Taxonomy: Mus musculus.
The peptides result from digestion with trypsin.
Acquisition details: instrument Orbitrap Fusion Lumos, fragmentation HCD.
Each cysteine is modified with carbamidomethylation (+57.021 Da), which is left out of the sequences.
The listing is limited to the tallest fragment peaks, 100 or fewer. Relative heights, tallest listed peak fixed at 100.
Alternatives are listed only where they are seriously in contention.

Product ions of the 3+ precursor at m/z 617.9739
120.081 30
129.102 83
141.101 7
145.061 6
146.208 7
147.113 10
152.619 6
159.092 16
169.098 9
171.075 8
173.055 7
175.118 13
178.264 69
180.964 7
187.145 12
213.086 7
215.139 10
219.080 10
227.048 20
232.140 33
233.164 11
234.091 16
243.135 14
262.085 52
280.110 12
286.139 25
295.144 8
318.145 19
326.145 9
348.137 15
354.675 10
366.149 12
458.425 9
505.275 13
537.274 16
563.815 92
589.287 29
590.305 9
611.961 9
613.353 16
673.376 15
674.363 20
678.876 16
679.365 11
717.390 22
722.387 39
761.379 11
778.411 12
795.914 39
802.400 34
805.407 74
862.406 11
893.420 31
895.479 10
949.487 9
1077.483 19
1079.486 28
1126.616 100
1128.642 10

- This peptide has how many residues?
  Length: 16 residues.

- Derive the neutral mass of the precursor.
  First m/z − 1.00728, then × 3: 1850.900 Da.

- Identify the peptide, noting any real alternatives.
  TCFSMVPALQKELDGR [99%]

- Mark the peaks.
  1126.616	y10
563.815	y10^2+
262.085	b2
722.387	y13^2+
795.914	y14^2+
232.140	y2
120.081	immonium F
589.287	y5
286.139	LDG internal
717.390	y6
318.145	SMV internal
234.091	a2
678.876	y12^2+
613.353	y11^2+
348.137	FSM-H2O internal
175.118	y1
366.149	FSM internal
611.961	prec-H2O^3+

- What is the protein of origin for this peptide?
  Isochorismatase domain-containing protein 2A (Isoc2a, P85094), residues 83 to 98.

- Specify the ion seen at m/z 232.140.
  The identity of the m/z 232.140 peak is y2: the last 2 residues (GR), charge 1+.